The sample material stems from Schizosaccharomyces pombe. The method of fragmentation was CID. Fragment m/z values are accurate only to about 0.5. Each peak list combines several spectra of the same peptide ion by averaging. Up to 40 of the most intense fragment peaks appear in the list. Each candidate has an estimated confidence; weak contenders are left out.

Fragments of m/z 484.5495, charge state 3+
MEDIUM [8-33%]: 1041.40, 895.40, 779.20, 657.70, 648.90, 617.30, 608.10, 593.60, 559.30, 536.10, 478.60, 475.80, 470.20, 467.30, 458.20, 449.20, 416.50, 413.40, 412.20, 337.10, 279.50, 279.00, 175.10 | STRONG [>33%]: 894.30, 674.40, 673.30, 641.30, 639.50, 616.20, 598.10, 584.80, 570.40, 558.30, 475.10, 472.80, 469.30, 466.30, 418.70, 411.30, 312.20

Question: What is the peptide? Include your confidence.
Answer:
1. HEDSFYDFVHR | 0.99

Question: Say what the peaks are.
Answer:
- 175.10: y1 +R
- 312.20: y2 +H
- 411.30: y3 +V
- 558.30: y4 +F
- 673.30: y5 +D
- 337.10: y5++
- 418.70: y6++ +Y
- 536.10: y8++ +SF
- 593.60: y9++ +D
- 657.70: y10++ +E
- 469.30: b4
- 616.20: b5 +F
- 779.20: b6 +Y
- 894.30: b7 +D
- 1041.40: b8 +F
- 639.50: b10++ +VH
- 279.50: y6+++ or y4++
- 478.60: precursor-H2O+++
- 412.20: y3 isotope
- 470.20: b4 isotope
- 559.30: y4 isotope
- 617.30: b5 isotope
- 674.40: y5 isotope
- 895.40: b7 isotope

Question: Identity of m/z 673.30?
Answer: That's y5 at m/z 673.30, in other words the last 5 residues (DFVHR), charge 1+.